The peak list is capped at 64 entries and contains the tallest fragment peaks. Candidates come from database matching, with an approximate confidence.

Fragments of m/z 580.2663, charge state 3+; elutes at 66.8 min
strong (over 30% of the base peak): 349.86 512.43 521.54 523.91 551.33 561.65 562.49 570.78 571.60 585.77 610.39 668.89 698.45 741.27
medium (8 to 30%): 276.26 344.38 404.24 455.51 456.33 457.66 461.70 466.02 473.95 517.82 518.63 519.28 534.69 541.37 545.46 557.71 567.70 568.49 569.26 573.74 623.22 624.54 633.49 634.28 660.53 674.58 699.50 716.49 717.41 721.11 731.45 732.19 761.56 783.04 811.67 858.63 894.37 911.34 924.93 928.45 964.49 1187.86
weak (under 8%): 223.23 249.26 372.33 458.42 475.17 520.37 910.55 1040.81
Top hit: [Gln->pyro-Glu]-QM[Oxidation]GSAQNPDIFFQTR
Probability correct: 0.99
Competing matches: none
Modifications: cyclisation to pyroglutamate on the N-terminus and oxidation on M2
Calculated monoisotopic mass: 1737.7781 Da
Bond coverage: 10 of 14
From protein: Pyruvate:ferredoxin oxidoreductase (SAMN02745229_01393, A0A1M5XY24)
Neutral mass: 1737.777 Da
Order taken from the database: Q1-M2, G3-A5, P8-D9
Fragment annotation: 276.26 y2, 349.86 b7-H2O^2+ or y5^2+, 404.24 y3, 512.43 y8^2+, 521.54 b10^2+, 551.33 y4, 569.26 y9^2+, 585.77 b11-H2O^2+, 624.54 y10-H2O^2+, 633.49 y10^2+, 698.45 y5, 699.50 y5 M+1, 716.49 b7, 717.41 b7 M+1, 741.27 y13^2+, 783.04 b14^2+, 811.67 y6, 910.55 b9-H2O, 928.45 b9

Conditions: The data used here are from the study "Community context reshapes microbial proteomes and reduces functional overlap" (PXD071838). The peptides come from proteins digested with trypsin. The experiment used CID for fragmentation. Low-resolution MS/MS; allow 0.5 m/z on fragment masses.